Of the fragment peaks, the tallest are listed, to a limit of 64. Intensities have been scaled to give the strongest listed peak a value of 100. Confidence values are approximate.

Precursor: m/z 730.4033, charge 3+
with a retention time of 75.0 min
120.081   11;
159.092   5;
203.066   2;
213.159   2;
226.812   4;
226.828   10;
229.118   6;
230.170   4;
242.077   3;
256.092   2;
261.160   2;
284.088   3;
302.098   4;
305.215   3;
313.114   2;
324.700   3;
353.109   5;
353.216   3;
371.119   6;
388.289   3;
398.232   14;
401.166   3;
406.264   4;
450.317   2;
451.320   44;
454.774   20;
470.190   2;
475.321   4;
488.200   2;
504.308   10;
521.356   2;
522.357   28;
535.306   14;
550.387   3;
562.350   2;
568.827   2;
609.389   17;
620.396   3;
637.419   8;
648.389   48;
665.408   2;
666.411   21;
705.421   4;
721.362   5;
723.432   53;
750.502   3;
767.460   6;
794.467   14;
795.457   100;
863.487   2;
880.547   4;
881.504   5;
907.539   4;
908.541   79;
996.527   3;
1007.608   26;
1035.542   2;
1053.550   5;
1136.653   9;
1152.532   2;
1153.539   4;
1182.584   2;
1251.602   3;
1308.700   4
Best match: (tmtpro)-TELFLVEGDSAGGSAK(tmtpro)
Confidence: 0.99
Modifications: a TMTpro tag on the N-terminus and a TMTpro tag on K16
Formula: C84[13C]14H159N19[15N]4O32
Precursor error: +0.4 ppm
Bonds covered: 15 of 15
Precursor neutral mass: 2188.188 Da
Order not shown by the fragments: none
Fragment assignments: 120.081 -> F immonium; 203.066 -> int DS; 213.159 -> int LV; 229.118 -> int VE; 261.160 -> int LF; 284.088 -> int EGD-H2O; 302.098 -> int EGD; 305.215 -> whole tag; 324.700 -> y4-H2O(2+); 353.216 -> y5-H2O(2+); 401.166 -> int VEGD; 406.264 -> b1; 451.320 -> y1; 522.357 -> y2; 535.306 -> b2; 609.389 -> y3; 620.396 -> a3; 648.389 -> b3; 666.411 -> y4; 705.421 -> y5-H2O; 723.432 -> y5; 767.460 -> a4; 794.467 -> y6; 795.457 -> b4; 863.487 -> y7-H2O; 880.547 -> a5; 881.504 -> y7; 908.541 -> b5; 996.527 -> y8; 1007.608 -> b6; 1035.542 -> y9-H2O; 1053.550 -> y9; 1136.653 -> b7; 1182.584 -> y10; 1308.700 -> b9
Probably co-isolated: (tmtpro)-AVSSSDDEGVWLSVK(tmtpro) [z=3] - 475.321 -> b2; 550.387 -> y2; 562.350 -> b3; 637.419 -> y3; 750.502 -> y4; 1152.532 -> b9; 1251.602 -> b10

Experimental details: Proteins were subjected to digestion with trypsin. Run on Orbitrap Fusion Lumos.